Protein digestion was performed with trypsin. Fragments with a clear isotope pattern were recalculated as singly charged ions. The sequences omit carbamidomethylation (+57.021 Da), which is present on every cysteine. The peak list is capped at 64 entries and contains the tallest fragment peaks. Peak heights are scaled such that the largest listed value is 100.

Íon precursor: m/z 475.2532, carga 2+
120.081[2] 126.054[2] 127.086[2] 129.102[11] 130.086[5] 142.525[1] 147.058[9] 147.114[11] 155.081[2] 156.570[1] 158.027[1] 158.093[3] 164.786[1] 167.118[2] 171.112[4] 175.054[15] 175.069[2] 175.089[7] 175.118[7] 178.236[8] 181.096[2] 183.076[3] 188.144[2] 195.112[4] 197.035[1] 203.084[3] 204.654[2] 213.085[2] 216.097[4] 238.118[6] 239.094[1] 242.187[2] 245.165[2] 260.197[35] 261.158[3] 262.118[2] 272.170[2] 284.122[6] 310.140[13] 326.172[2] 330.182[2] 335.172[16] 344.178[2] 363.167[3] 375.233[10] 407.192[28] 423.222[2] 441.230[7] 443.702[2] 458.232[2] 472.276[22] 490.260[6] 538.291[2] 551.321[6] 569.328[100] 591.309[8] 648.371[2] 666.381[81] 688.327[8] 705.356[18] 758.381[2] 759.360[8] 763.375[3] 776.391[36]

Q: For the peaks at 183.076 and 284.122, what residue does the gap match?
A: The gap comes to 101.046. The residue that fits is threonine (T), residue mass 101.048.

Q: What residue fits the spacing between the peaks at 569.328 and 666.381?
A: For a gap of 97.053, the match is proline (P), with residue mass 97.053.

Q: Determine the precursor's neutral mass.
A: Multiplying (m/z − 1.00728) by 2 gives a neutral mass of 948.492 Da.

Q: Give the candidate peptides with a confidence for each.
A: (-17.03)-QATPPPDLK
Certainty: 0.99
Could also be: none found

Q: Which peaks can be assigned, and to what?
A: 569.328 y5; 666.381 y6; 260.197 y2; 407.192 int. PPPD; 472.276 y4; 310.140 int. PPD; 129.102 y1-18; 147.114 y1; 551.321 y5-18; 284.122 b3; 130.086 y1-17; 195.112 int. PP; 363.167 b4-18; 183.076 b2; 213.085 int. PD; 242.187 y2-18; 326.172 int. PDL; 648.371 y6-18; 167.118 int. PP-28; 155.081 a2; 423.222 int. PPDL

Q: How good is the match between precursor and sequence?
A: Referenced to the computed m/z of 475.2531, the error is +0.2 ppm.

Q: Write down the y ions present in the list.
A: y1, y2, y4, y5 and y6.

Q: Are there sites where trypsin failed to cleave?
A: None were missed.

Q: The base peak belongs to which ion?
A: Peak m/z 569.328 -> y5: the last 5 residues (PPDLK), charge 1+.